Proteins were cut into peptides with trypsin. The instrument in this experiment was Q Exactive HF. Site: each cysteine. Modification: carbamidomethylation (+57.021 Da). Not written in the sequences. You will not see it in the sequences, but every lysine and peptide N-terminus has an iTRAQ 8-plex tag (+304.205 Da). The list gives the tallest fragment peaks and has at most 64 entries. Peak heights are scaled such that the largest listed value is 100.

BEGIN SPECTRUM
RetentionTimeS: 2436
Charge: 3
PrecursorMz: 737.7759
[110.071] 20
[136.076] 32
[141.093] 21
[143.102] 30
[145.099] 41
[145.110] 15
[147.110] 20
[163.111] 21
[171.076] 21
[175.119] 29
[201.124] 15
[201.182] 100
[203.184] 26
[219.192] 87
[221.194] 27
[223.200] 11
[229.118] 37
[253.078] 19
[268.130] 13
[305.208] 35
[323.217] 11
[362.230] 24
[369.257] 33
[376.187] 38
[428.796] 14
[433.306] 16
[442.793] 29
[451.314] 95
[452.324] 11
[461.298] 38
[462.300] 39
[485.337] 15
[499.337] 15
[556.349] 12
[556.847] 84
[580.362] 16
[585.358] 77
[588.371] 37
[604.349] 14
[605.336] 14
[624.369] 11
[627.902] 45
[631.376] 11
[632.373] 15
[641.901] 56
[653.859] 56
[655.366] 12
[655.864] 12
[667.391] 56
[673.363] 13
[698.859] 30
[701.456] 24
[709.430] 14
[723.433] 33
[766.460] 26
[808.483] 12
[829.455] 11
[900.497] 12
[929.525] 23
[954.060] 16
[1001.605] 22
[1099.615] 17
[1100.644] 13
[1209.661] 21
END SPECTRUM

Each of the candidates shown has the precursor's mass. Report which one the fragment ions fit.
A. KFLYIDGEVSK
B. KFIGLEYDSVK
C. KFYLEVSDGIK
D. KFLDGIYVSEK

D, which is KFLDGIYVSEK. How many b and y ions match? 6 for A, 4 for B, 3 for C and 13 for D.

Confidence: near certain, 99%
Matched peaks:
ion	m/z
y(1)	451.314
y(2)	580.362
y(3)	667.391
y(4)	766.460
y(5)	929.525
y(7)	1099.615
b(1)++	369.257
b(2)++	442.793
b(3)++	499.337
b(4)++	556.847
b(5)++	585.358
b(6)++	641.901
b(7)++	723.433
y(1)-H2O	433.306
y(9)-H2O++	655.366
y(9)-NH3++	655.864
int. FLD	376.187
Y immonium	136.076